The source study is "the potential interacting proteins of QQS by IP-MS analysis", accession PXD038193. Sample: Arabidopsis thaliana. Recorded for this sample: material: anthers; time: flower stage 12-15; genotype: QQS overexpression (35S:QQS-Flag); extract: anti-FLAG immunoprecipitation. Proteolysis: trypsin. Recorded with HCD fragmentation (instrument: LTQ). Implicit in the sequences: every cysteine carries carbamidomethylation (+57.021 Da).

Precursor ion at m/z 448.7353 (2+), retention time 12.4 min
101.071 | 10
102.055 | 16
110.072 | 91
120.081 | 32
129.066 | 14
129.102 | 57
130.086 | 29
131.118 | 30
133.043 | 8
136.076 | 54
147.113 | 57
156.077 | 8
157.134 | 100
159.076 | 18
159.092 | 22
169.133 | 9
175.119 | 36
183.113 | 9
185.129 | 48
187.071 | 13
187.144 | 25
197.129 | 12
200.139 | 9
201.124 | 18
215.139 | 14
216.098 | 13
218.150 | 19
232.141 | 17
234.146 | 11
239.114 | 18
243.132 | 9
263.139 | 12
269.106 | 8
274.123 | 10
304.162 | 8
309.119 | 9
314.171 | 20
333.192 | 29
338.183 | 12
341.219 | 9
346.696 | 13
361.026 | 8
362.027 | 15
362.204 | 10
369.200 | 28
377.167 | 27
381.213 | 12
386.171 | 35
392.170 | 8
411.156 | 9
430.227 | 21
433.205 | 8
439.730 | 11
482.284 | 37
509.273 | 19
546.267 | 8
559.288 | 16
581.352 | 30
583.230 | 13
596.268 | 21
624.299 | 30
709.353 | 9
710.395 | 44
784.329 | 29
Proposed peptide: HTVPEWK
Confidence: 95%
PTMs: none | Molecular formula: C42H61N11O11 | Calculated monoisotopic mass: 895.4552 Da | Error: +0.9 ppm | Explained intensity: 26% | Bonds covered: 4 of 6 | Precursor neutral mass: 895.456 Da
Peak annotations: 147.113 [y1 +K], 333.192 [y2 +W], 559.288 [y4 +PE], 239.114 [b2 +HT], 338.183 [b3 +V], 129.102 [y1-H2O], 130.086 [y1-NH3], 546.267 [b5-H2O], 439.730 [precursor-H2O++], 102.055 [imm(E)], 110.072 [imm(H)], 159.092 [imm(W)]
Likely interfering peptide: ALEVIHGR (2+), giving 175.119 [y1], 185.129 [b2], 232.141 [y2], 314.171 [b3], 369.200 [y3], 482.284 [y4], 581.352 [y5], 710.395 [y6]